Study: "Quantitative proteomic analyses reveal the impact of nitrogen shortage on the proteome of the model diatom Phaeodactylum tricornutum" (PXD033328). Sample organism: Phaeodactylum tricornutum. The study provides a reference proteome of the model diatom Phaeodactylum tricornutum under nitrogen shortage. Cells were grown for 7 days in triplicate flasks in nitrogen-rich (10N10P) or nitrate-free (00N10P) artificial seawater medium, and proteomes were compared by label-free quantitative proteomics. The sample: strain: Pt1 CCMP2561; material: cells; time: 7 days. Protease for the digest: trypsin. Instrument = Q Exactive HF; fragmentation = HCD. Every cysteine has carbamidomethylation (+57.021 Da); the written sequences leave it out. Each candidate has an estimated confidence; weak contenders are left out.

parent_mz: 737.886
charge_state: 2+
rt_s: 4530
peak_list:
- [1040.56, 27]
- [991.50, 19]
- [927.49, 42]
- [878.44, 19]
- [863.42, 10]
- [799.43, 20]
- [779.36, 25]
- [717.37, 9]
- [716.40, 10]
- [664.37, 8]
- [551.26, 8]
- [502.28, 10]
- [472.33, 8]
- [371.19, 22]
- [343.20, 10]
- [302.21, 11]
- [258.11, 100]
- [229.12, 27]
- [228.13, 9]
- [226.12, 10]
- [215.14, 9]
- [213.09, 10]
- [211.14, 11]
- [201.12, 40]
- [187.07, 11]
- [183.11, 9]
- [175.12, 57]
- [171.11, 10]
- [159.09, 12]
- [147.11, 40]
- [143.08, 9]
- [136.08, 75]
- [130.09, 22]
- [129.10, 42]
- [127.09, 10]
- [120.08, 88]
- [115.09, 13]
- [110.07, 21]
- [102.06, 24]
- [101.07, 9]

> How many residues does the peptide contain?
Residues: 13.

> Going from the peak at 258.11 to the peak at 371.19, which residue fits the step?
Gap: 113.08 | Match: leucine or isoleucine (L/I) | Residue mass: 113.08

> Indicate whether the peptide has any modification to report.
Yes. Modification list: oxidation on M7.

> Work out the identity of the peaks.
175.12 y(1) +R; 472.33 y(4) +ALL; 716.40 y(6) +DE; 863.42 y(7) +M[+15.9949]; 991.50 y(8) +Q; 143.08 b(2) +AA; 258.11 b(3) +D; 371.19 b(4) +L; 799.43 y(7)-CH4SO; 927.49 y(8)-CH4SO; 115.09 a(2); 343.20 a(4); 101.07 imm. Q; 102.06 imm. E

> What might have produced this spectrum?
AADLLQM[+15.9949]DEALLR
Chance of being right: 0.90

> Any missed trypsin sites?
None were missed.

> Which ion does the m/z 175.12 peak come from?
Ion: y(1). m/z: 175.12. Corresponds to the last residue (R), charge 1+.

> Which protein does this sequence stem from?
Fe2OG dioxygenase domain-containing protein (PTTT1_LOCUS44604, A0A8J9SGU8), residues 356 to 368.

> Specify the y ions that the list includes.
y1, y4, y6, y7 and y8.